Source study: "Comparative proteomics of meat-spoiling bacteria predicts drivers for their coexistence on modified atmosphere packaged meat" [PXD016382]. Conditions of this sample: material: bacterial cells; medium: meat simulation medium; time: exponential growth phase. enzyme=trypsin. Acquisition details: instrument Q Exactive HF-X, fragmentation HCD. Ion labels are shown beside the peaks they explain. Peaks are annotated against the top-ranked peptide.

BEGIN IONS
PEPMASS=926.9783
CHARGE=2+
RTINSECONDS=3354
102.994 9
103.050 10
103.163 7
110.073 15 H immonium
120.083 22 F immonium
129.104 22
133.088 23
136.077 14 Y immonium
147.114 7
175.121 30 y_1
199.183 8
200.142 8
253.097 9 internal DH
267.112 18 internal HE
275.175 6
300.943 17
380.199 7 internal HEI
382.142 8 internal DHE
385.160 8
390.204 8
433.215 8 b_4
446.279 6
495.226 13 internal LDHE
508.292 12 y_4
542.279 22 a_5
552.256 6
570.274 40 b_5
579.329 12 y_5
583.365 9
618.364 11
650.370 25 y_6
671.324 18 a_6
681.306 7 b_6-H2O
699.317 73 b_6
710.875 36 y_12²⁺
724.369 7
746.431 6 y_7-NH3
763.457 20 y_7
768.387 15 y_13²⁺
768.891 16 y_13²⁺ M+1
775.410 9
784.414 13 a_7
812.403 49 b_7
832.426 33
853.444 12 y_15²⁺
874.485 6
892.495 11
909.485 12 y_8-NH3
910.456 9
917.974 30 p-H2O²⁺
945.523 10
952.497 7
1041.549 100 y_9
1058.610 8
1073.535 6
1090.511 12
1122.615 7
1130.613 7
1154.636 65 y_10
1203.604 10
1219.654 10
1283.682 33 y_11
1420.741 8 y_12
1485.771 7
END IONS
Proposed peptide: FGLDHEIN(deam)YIAASFVR (medium)
Neutral mass: 1851.942 Da